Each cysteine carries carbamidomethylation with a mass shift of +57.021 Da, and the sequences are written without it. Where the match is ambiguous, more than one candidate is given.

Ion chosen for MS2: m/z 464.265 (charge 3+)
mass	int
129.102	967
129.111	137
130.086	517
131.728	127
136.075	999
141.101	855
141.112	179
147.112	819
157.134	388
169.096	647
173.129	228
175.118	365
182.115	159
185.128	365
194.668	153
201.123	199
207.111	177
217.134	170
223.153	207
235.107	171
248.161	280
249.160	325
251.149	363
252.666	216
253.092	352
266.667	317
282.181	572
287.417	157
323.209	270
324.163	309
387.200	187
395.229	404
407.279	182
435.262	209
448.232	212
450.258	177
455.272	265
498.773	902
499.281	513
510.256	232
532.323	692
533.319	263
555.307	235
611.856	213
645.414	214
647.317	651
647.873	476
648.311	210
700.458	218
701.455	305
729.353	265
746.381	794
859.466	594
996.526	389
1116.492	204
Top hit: PALLHLVHDFTK
Probability: 99%
Molecular formula: C66H103N17O16
Share of listed intensity explained: 64%
Protein match: Solute carrier family 12 member 2 (SLC12A2, P55011)
Location: 802-813
Organism: Homo sapiens
Measured neutral mass: 1389.773 Da
Explained peaks: 129.102 = y1-H2O+, 130.086 = y1-NH3+, 141.101 = a2+, 147.112 = y1+, 157.134 = AL-CO internal, 169.096 = b2+, 185.128 = AL internal, 223.153 = LH-CO internal, 248.161 = y2+, 251.149 = LH internal, 253.092 = HD internal, 266.667 = b5++, 282.181 = b3+, 323.209 = b6++, 324.163 = y5++, 395.229 = y3+, 498.773 = y8++, 510.256 = y4+, 532.323 = b5+, 555.307 = y9++, 611.856 = y10++, 645.414 = b6+, 647.317 = y5+, 729.353 = y6-NH3+, 746.381 = y6+, 859.466 = y7+, 996.526 = y8+

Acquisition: The sample comes from Homo sapiens. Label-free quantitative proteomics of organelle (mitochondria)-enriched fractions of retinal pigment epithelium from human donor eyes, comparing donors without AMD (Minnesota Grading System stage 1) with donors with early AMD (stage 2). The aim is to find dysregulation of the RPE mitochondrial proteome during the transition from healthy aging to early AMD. Sample details: material: retinal pigment epithelium, organelle-enriched fraction; clinical group: no AMD (Minnesota Grading System stage 1). The protease here was trypsin. Data acquired on Orbitrap Fusion Lumos.